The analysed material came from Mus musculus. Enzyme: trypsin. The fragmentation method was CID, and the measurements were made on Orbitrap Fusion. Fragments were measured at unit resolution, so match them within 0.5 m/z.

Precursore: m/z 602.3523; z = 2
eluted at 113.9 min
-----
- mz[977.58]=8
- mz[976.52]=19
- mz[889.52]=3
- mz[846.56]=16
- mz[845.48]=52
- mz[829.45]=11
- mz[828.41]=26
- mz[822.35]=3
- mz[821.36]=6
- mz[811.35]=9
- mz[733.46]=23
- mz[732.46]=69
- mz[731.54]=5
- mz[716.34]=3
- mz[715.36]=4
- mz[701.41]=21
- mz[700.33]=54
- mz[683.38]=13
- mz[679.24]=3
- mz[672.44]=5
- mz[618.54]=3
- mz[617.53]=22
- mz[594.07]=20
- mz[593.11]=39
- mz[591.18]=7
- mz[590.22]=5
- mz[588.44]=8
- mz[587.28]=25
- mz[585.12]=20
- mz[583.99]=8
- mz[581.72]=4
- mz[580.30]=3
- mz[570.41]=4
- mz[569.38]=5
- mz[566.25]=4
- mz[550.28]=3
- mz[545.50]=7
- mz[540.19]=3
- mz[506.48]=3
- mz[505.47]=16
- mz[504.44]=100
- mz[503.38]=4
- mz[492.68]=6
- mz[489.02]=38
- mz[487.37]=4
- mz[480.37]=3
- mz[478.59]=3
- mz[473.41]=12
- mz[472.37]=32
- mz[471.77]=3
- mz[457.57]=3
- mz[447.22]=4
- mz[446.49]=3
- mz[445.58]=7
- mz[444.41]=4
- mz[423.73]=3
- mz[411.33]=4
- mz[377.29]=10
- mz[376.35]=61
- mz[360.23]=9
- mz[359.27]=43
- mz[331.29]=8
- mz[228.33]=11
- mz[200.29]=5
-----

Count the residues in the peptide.
A total of 8 residues.

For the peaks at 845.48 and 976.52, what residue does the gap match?
Between the peaks lies a gap of 131.04, matching methionine (M), for which the residue mass is 131.04.

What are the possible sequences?
NLMIDIQK(tmt) (confidence 99%)

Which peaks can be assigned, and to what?
- 376.35: y1
- 504.44: y2
- 617.53: y3
- 732.46: y4
- 845.48: y5
- 976.52: y6
- 489.02: y6++
- 545.50: y7++
- 228.33: b2
- 359.27: b3
- 472.37: b4
- 587.28: b5
- 700.33: b6
- 828.41: b7
- 487.37: y2-NH3
- 715.36: y4-NH3
- 569.38: b5-H2O
- 683.38: b6-NH3
- 811.35: b7-NH3
- 200.29: a2
- 331.29: a3
- 672.44: a6
- 593.11: p-H2O++
- 360.23: b3 isotope
- 377.29: y1 isotope
- 473.41: b4 isotope
- 505.47: y2 isotope
- 588.44: b5 isotope
- 618.54: y3 isotope
- 701.41: b6 isotope
- 733.46: y4 isotope
- 829.45: b7 isotope
- 846.56: y5 isotope
- 977.58: y6 isotope

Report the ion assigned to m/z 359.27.
You are looking at b3 at m/z 359.27, which corresponds to the first 3 residues (NLM), charge 1+.

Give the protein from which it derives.
Cell adhesion molecule 1 (Cadm1, Q8R5M8), residues 149 to 156.

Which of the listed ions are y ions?
y1, y2, y3, y4, y5, y6 and y7.

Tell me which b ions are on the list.
b2, b3, b4, b5, b6 and b7.